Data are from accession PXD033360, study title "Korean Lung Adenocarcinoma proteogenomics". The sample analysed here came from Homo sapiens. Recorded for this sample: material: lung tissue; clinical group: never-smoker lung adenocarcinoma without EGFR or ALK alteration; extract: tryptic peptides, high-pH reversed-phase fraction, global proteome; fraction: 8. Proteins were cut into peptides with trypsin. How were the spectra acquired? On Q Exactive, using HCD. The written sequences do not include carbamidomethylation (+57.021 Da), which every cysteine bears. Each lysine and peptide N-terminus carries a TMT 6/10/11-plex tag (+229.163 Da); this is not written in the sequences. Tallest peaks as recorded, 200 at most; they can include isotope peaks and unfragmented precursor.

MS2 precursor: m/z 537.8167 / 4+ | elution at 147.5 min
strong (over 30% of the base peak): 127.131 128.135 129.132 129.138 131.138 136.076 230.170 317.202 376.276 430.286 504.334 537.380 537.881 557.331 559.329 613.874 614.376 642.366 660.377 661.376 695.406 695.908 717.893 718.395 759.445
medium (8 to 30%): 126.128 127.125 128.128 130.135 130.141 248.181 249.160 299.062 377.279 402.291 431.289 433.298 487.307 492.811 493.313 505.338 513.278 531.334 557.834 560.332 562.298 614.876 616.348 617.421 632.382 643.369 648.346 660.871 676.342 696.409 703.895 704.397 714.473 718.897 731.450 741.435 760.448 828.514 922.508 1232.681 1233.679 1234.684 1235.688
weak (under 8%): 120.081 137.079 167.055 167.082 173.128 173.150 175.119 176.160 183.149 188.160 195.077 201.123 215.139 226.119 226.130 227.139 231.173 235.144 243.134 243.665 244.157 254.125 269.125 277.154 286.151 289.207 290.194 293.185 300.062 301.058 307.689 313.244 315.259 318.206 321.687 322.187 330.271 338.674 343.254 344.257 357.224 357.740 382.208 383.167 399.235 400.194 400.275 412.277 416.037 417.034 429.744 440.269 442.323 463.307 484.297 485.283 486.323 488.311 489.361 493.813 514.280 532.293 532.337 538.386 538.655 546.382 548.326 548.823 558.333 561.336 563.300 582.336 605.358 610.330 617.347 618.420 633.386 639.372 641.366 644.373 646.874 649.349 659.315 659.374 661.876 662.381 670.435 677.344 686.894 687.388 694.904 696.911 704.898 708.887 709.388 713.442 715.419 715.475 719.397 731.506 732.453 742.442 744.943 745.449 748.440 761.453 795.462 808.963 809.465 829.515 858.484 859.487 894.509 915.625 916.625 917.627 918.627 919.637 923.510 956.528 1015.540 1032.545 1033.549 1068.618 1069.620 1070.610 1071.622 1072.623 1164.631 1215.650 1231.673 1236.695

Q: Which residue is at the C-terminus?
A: K, lysine.

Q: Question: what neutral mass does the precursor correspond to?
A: 2147.238 Da, from (m/z − 1.00728) × 4.

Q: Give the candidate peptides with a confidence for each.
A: SLETVYLERNPLQK
How sure: 99%

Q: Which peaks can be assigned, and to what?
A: tag reporter 126.128, tag reporter 127.125, tag reporter 127.131, tag reporter 128.128, tag reporter 128.135, tag reporter 129.132, tag reporter 129.138, tag reporter 130.135, tag reporter 130.141, tag reporter 131.138, immonium Y 136.076, immonium Y isotope 137.079, int. TV-CO 173.128, int. TV 201.123, int. LE-CO 215.139, whole tag 230.170, whole tag isotope 231.173, int. LE 243.134, y(2)-NH3^2 244.157, int. YL-CO 249.160, int. YL 277.154, int. ER 286.151, a(1) 289.207, b(1) 317.202, b(1) isotope 318.206, y(4)^2 357.740, y(1) 376.276, y(1) isotope 377.279, int. LER 399.235, int. ERN 400.194, a(2) 402.291, b(2)-H2O 412.277, b(2) 430.286, b(2) isotope 431.289, y(6)-NH3^2 484.297, y(2)-H2O 486.323, y(2)-NH3 487.307, y(2)-NH3 isotope 488.311, y(6)^2 492.811, y(6)^2 isotope 493.313, y(6)^2 2nd isotope 493.813, y(2) 504.334, y(2) isotope 505.338, int. LERN 513.278, int. LERN isotope 514.280, a(3) 531.334, a(3) isotope 532.337, y(7)-H2O^2 548.326, y(7)-NH3^2 548.823, y(7)^2 557.331, y(7)^2 isotope 557.834, y(7)^2 2nd isotope 558.333, b(3) 559.329, b(3) isotope 560.332, b(3) 2nd isotope 561.336, int. YLER 562.298, int. YLER isotope 563.300, y(8)-NH3^2 605.358, y(8)^2 613.874, y(8)^2 isotope 614.376, y(8)^2 2nd isotope 614.876, y(3) 617.421, y(3) isotope 618.420, a(4) 632.382, a(4) isotope 633.386, b(4)-H2O 642.366, b(4)-H2O isotope 643.369, b(4)-H2O 2nd isotope 644.373, b(4) 660.377, b(4) isotope 661.376, b(4) 2nd isotope 662.381, y(9)-NH3^2 686.894, y(9)^2 695.406, y(9)^2 isotope 695.908, y(9)^2 2nd isotope 696.409, y(9)^2 3rd isotope 696.911, b(10)-H2O^2 708.887, b(10)-H2O^2 isotope 709.388, y(4) 714.473, y(4) isotope 715.475, b(10)^2 717.893, b(10)^2 isotope 718.395, b(10)^2 2nd isotope 718.897, b(10)^2 3rd isotope 719.397, a(5) 731.450, a(5) isotope 732.453, b(5)-H2O 741.435, b(5)-H2O isotope 742.442, y(10)^2 744.943, y(10)^2 isotope 745.449, b(5) 759.445, b(5) isotope 760.448, b(5) 2nd isotope 761.453, y(11)^2 795.462, y(5) 828.514, y(5) isotope 829.515, a(6) 894.509, b(6) 922.508, b(6) isotope 923.510, b(8) 1164.631

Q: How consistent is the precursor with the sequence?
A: Referenced to the computed m/z of 537.8162, the error is +1.0 ppm.

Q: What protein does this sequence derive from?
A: Protein phosphatase 1 regulatory subunit 7 (PPP1R7, Q15435), residues 322 to 335.

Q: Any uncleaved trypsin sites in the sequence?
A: 1, located after R9.